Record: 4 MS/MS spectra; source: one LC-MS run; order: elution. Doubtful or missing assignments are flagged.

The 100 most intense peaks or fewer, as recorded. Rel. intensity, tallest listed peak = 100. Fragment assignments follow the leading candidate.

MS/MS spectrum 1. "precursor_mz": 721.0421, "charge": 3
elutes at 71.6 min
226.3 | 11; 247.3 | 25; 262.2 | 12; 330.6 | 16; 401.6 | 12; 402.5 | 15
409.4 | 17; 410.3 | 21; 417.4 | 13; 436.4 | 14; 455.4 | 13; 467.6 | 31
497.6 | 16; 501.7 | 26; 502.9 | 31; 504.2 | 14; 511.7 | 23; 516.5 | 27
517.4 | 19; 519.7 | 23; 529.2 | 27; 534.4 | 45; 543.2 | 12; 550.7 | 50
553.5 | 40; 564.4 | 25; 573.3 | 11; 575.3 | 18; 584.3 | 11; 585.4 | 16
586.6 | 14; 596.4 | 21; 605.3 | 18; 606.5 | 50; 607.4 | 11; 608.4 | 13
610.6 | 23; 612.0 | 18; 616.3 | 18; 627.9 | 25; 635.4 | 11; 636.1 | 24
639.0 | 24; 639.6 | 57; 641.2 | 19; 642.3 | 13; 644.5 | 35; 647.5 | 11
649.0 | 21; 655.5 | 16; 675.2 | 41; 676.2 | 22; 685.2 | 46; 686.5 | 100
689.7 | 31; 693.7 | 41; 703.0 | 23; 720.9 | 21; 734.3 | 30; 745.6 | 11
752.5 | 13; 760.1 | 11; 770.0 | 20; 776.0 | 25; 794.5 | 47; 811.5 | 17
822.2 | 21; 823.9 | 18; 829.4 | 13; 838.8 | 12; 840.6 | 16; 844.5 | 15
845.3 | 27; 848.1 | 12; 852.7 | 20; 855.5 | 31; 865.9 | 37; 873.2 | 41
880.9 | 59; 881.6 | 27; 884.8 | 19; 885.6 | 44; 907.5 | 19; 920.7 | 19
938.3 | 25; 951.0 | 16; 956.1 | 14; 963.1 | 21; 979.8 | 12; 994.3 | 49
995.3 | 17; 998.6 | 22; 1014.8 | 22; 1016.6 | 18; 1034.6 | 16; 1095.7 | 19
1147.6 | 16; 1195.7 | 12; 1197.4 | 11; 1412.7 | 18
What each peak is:
| m/z | ion |
|---|---|
| 516.5 | y4 |
| 644.5 | y5 |
| 885.6 | y7 |
| 1014.8 | y8 |
| 564.4 | y9²⁺ |
| 951.0 | y16²⁺ |
| 575.3 | b5 |
| 1034.6 | b9 |
| 1147.6 | b10 |
| 639.0 | b11²⁺ |
| 703.0 | b12²⁺ |
| 880.9 | b15²⁺ |
| 994.3 | b17²⁺ |
Proposed sequence: FLNSLSDEQLEQLQDLIR (fairly high)
Chemical formula: C94H153N25O33

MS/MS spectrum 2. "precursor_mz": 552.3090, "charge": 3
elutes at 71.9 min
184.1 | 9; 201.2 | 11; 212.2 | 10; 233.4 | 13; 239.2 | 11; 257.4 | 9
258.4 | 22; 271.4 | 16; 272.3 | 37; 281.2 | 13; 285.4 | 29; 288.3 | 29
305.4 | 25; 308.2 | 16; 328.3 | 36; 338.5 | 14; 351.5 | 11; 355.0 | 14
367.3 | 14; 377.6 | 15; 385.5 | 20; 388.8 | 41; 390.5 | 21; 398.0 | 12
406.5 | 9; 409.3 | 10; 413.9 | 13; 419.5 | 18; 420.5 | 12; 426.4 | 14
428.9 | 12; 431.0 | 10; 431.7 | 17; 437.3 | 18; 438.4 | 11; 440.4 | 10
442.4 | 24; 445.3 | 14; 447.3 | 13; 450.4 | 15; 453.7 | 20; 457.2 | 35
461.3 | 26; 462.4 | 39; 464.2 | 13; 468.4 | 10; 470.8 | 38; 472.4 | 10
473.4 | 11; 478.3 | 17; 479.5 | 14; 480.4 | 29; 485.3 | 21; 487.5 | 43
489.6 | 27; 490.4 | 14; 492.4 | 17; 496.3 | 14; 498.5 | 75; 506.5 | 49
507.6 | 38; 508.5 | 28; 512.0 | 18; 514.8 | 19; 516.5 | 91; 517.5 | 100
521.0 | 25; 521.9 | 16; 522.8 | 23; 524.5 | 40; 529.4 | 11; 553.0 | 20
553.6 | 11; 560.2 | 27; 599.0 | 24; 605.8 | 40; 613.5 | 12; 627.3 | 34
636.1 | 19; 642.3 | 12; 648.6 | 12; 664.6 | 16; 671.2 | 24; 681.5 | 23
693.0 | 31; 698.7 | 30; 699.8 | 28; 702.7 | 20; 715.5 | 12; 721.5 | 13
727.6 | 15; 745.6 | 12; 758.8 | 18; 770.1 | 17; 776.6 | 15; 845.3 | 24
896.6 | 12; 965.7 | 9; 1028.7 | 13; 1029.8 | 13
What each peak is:
| m/z | ion |
|---|---|
| 272.3 | y2 |
| 385.5 | y3 |
| 498.5 | y4 |
| 406.5 | y7²⁺ |
| 506.5 | y9²⁺ |
| 745.6 | b6 |
| 1028.7 | b9 |
| 636.1 | b11²⁺ |
| 627.3 | y5 or y11²⁺ |
Proposed sequence: TYHELTVLAELLPR (low)

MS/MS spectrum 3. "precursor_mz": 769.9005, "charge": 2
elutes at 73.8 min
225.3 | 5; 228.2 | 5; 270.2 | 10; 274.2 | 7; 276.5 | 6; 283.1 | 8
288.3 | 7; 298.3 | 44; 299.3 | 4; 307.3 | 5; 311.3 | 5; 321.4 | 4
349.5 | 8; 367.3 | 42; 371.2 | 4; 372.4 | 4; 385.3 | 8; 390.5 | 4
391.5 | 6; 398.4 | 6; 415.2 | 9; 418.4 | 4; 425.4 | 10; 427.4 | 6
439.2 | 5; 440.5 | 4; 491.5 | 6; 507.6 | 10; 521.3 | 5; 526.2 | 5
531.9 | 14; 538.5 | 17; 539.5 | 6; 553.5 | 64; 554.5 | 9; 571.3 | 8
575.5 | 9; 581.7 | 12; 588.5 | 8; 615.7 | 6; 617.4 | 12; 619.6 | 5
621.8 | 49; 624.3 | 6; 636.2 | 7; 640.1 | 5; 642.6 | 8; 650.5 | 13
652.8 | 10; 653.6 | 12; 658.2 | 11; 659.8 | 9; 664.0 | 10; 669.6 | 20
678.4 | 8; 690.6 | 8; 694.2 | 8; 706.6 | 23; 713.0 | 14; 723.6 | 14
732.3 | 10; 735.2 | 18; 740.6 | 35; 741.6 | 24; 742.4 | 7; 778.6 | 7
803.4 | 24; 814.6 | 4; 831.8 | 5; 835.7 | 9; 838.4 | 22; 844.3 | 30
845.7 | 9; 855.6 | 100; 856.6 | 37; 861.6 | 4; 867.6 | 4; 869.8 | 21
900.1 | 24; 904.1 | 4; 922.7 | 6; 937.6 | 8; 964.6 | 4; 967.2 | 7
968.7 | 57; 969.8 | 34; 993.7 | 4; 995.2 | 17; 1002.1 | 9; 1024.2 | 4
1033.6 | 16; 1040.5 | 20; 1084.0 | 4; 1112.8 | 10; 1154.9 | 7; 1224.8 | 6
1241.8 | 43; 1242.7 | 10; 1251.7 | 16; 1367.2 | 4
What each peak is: no ion series assigned
Proposed sequence: no confident match

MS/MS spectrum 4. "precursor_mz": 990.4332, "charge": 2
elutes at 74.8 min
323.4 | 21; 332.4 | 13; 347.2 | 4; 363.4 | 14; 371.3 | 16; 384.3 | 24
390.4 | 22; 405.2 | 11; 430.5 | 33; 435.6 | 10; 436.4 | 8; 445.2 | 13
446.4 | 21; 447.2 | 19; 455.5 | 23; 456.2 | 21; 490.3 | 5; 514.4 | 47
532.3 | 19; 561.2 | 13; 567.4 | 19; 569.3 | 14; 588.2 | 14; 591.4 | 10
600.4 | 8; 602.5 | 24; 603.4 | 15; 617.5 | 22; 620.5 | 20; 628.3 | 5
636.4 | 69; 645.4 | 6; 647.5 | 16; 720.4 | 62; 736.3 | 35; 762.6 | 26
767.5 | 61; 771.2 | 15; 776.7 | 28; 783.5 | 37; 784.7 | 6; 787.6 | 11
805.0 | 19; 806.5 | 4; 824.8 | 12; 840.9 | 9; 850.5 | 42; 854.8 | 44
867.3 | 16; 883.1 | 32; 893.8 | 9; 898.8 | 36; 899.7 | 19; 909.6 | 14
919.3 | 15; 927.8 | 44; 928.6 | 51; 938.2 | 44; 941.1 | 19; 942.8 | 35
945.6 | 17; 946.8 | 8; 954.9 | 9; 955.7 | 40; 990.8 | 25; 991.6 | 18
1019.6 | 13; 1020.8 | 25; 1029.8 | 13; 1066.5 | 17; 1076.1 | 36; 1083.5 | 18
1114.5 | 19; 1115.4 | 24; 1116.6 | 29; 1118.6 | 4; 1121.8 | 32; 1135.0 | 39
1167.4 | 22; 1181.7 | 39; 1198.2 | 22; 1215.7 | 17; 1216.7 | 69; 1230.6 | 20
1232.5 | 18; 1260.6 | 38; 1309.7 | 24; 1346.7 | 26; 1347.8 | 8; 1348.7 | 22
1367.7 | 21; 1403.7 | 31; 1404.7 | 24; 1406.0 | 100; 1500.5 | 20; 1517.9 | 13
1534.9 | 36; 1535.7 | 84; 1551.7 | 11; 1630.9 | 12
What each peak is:
| m/z | ion |
|---|---|
| 636.4 | y5 |
| 783.5 | y6 |
| 898.8 | y7 |
| 514.4 | y8²⁺ |
| 1114.5 | y9 |
| 1215.7 | y10 |
| 1346.7 | y11 |
| 1403.7 | y12 |
| 1534.9 | y13 |
| 946.8 | y16²⁺ |
| 446.4 | b4 |
| 1630.9 | y14-NH3 or a15 |
| 899.7 | y7 13C |
| 1347.8 | y11 13C |
| 1404.7 | y12 13C |
Proposed sequence: SMNIMGMTSEDFNSIFR (high)
Chemical formula: C83H130N22O28S3

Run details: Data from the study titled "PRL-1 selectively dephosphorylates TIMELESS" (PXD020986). The sample was sourced from Drosophila melanogaster. Recorded for this sample: strain: S2; material: cells, immunoprecipitated gel band. The digest was prepared with trypsin. How were the spectra acquired? On LTQ Orbitrap Elite, using CID. Fragment tolerance: 0.5 m/z.